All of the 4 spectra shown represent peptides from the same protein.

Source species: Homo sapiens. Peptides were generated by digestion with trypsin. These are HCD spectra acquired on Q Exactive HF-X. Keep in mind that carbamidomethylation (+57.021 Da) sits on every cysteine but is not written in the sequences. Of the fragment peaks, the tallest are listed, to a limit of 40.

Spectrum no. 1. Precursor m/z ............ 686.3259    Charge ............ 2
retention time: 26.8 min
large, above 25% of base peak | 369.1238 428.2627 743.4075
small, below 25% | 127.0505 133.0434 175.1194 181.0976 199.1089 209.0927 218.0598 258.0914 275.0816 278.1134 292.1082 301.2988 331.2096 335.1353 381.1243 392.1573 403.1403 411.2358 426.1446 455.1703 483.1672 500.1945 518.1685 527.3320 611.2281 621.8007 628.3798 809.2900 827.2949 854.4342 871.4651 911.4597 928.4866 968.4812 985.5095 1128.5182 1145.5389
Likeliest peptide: EPCGGQN[Deamidated]TVPGVR
Certainty: 99%
Peak annotations:
428.2627,y4
743.4075,y7
369.1238,b3-H2O
628.3798,y6
133.0434,imm. C(cam)
985.5095,y10
483.1672,b5-H2O
527.3320,y5
403.1403,CGGQ internal
175.1194,y1
928.4866,y9
426.1446,b4-H2O
871.4651,y8
611.2281,b6-H2O
209.0927,b2-H2O
500.1945,PCGGQ internal
621.8007,y12²⁺
275.0816,CGG internal
1145.5389,y11
411.2358,y4-NH3
331.2096,y3
218.0598,CG internal
199.1089,a2
968.4812,y10-NH3
854.4342,y8-NH3
911.4597,y9-NH3
827.2949,b8-H2O
258.0914,PC internal
1128.5182,y11-NH3

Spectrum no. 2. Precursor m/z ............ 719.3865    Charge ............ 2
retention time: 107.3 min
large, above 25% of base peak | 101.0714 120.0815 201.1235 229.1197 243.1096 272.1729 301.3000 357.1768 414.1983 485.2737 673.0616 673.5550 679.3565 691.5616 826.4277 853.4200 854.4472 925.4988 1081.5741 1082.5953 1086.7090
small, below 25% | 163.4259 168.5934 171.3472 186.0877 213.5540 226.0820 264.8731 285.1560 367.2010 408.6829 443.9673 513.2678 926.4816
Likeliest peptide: DLQGVVFPYFPR
Certainty: 99%
Peak annotations:
201.1235,a2
925.4988,y7
826.4277,y6
679.3565,y5
1081.5741,y9
101.0714,imm. Q
414.1983,b4
229.1197,b2
272.1729,y2
357.1768,b3
120.0815,imm. F
485.2737,a5
285.1560,QGV internal
186.0877,QG internal
513.2678,b5

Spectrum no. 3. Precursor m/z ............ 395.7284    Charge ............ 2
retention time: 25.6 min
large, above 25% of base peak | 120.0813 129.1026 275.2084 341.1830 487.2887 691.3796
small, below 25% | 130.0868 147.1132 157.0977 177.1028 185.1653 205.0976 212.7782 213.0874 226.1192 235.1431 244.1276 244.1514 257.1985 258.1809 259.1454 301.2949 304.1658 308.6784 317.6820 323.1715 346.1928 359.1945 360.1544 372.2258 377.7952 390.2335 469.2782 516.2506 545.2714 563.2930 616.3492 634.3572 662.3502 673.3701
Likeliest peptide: VGFPDKK
Certainty: 99%
Peak annotations:
120.0813,imm. F
487.2887,y4
691.3796,y6
275.2084,y2
129.1026,a2
341.1830,PDK internal
157.0977,b2
634.3572,y5
213.0874,PD internal
317.6820,y5²⁺
147.1132,y1
469.2782,y4-H2O
257.1985,y2-H2O
177.1028,GF-CO internal
244.1514,y4²⁺
304.1658,b3
346.1928,y6²⁺
390.2335,y3
360.1544,FPD internal
130.0868,y1-NH3
205.0976,GF internal
673.3701,y6-H2O
244.1276,DK internal
516.2506,b5
616.3492,y5-H2O
235.1431,y4-H2O²⁺
258.1809,y2-NH3
308.6784,y5-H2O²⁺
372.2258,y3-H2O

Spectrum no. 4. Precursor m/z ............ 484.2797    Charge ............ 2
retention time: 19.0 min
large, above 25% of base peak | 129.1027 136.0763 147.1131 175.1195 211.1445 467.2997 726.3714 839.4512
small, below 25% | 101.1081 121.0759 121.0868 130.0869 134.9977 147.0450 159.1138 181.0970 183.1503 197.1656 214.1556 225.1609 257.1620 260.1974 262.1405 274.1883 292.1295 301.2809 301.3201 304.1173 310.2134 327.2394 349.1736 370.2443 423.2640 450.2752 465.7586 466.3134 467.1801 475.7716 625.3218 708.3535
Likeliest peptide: KLTSDYLK
Certainty: 99%
Peak annotations:
129.1027,y1-H2O
136.0763,imm. Y
726.3714,y6
839.4512,y7
147.1131,y1
130.0869,y1-NH3
423.2640,y3
475.7716,p-NH3²⁺
304.1173,TSD internal
467.1801,TSDY internal
708.3535,b6
260.1974,y2
101.1081,a1
225.1609,b2-NH3
625.3218,y5

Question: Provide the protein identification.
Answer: Hyaluronan and proteoglycan link protein 1 (HAPLN1, P10915).

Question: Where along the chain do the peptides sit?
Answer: KLTSDYLK (83-90), DLQGVVFPYFPR (155-166), EPCGGQNTVPGVR (224-236), VGFPDKK (335-341).

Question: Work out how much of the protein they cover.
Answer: The sequence coverage is 40 of 354 residues, equal to 11%.